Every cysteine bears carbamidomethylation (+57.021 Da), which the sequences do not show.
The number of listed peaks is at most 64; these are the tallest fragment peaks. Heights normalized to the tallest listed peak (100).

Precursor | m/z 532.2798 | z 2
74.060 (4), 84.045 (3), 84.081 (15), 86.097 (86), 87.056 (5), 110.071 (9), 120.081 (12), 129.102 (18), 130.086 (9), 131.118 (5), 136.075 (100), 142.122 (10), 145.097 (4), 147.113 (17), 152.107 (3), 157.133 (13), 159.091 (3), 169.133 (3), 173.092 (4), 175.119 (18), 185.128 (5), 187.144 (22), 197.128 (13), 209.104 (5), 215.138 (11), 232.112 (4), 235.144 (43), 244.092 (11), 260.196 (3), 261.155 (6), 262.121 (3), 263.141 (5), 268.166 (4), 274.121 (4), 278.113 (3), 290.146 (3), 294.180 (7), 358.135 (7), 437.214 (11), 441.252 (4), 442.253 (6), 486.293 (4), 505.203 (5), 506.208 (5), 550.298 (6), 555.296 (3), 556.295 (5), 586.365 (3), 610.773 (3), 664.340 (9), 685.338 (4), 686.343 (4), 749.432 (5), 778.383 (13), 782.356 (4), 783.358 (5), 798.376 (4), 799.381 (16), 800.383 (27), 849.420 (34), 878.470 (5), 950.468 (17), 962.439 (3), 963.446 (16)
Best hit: ITANNLFDR
Est. probability: 0.99
Mods: none
Formula: C46H74N14O15
Calculated monoisotopic mass: 1062.5458 Da
Precursor mass error: -0.7 ppm
Bonds covered: 8 of 8
Protein match: TonB-dependent receptor (PBR_1563, D8DTX7)
Residues: 708-716
Organism: Segatella baroniae
Neutral mass: 1062.545 Da
Peptide ends: one end was not made by the enzyme
Stretches of unproven order: none
Peak assignments:
86.097 → immonium L/I
849.420 → y7
187.144 → a2
175.119 → y1
950.468 → y8
197.128 → b2-H2O
778.383 → y6
120.081 → immonium F
437.214 → y3
215.138 → b2
664.340 → y5
550.298 → y4
87.056 → immonium N
268.166 → b3-H2O
74.060 → immonium T
290.146 → y2

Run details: Sampled organism(s): Segatella baroniae B14. The peptides come from proteins digested with trypsin. The instrument was Q Exactive HF, and the fragmentation method was HCD.